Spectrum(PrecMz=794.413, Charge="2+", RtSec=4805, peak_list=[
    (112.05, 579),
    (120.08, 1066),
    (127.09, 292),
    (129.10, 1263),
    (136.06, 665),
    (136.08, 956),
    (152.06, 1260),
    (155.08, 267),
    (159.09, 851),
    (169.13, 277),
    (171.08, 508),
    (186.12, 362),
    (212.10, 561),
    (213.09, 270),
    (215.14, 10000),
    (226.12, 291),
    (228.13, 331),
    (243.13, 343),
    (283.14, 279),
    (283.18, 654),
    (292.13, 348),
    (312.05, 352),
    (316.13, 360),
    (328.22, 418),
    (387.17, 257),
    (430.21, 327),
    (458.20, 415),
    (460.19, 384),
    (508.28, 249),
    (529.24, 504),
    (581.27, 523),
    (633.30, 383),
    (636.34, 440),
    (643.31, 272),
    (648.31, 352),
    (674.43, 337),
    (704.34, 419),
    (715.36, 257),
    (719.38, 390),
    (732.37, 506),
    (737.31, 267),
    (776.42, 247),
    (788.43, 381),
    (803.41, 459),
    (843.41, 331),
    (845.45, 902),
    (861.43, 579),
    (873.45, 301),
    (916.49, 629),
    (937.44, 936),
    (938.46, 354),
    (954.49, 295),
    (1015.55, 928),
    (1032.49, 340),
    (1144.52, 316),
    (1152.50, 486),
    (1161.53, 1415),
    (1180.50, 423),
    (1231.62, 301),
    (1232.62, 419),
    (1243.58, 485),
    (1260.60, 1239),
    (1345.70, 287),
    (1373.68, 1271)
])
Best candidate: AAWEAGKFGNEVIPV (firm, 99%)
Modifications: none; Molecular formula: C74H110N18O21; Theoretical neutral mass: 1586.8093 Da; Intensity explained: 50%; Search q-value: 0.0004; Organism: Homo sapiens; Observed mass: 1586.811 Da; Stretches of unproven order: A1-E4, G6-F8, G9-N10, P14-V15
What each peak is: y2 = 215.14, y3 = 328.22, b4 = 458.20, b5 = 529.24, b8 = 861.43, b10 = 1032.49, b11 = 1161.53, b11^2+ = 581.27, b12 = 1260.60, b13 = 1373.68, b8-H2O = 843.41, b12-NH3 = 1243.58, a4 = 430.21, a13 = 1345.70, internal GK = 186.12, internal WE = 316.13, internal AWE = 387.17, Imm-F = 120.08, Imm-W = 159.09

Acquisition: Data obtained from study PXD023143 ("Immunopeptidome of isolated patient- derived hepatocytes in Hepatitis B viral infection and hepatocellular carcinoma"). The specimen is from Homo sapiens. The study maps HLA class I peptides presented by primary hepatocytes isolated from liver tissue of patients with HBV infection and/or hepatocellular carcinoma, to find HBV-derived and tumour-associated antigen peptides for immunotherapy. Hepatocytes from tumour-free and tumour tissues were isolated without perfusion, HLA-I complexes were immunoprecipitated, and the eluted peptides were identified by LC-MS/MS. Experimental condition: extract: HLA-I bound peptides (immunoprecipitation). There was no protease digestion in this experiment. Instrument: Orbitrap Fusion Lumos; fragmentation: HCD.